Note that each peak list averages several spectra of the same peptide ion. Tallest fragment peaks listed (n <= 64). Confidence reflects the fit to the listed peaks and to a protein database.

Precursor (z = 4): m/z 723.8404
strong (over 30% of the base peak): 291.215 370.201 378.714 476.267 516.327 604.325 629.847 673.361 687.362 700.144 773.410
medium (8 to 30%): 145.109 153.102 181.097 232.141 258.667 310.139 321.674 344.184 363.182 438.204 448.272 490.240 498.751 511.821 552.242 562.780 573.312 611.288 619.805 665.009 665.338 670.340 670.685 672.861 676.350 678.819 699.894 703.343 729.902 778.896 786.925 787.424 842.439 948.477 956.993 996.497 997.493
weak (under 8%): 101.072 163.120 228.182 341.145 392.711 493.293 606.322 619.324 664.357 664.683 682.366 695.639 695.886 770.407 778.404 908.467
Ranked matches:
1. (itraq4)-SMLQT(ph)PPDQNLSGSK(itraq4)S(ph)PC(cam)PQK(itraq4): 0.95
Modifications: an iTRAQ 4-plex tag on the N-terminus, phosphorylation on T5, an iTRAQ 4-plex tag on K15, phosphorylation on S16, carbamidomethylation on C18 and an iTRAQ 4-plex tag on K21
Chemical formula: C107[13C]9H196N31[15N]3O43P2S2
Calculated mass: 2891.3325 Da
Intensity explained: 62%
Species: Mus musculus
Residues the ladder does not order: P6-N10, L11-S16, P17-C18, P19-Q20
Peak labels: Q immonium 101.072; intact tag 145.109; b1 232.141; y3++ 258.667; y1 291.215; PPD internal 310.139; PDQ internal 341.145; b2 363.182; PPDQ internal 438.204; a3 448.272; b3 476.267; y3 516.327; PPDQN internal 552.242; b4 604.325; y9-H3PO4++ 629.847; y10-H3PO4++ 673.361; b5-H3PO4 687.362; y16+++ 703.343; y11-H3PO4++ 729.902; y5 773.410; y11++ 778.896; y12-H3PO4++ 786.925; y12-H3PO4++ iso1 787.424; y6-H3PO4 842.439; y14-H3PO4++ 908.467; y15-H3PO4++ 956.993; b8-H3PO4 996.497; b8-H3PO4 iso1 997.493

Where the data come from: Sampled organism(s): Mus musculus. Dissociation method: HCD.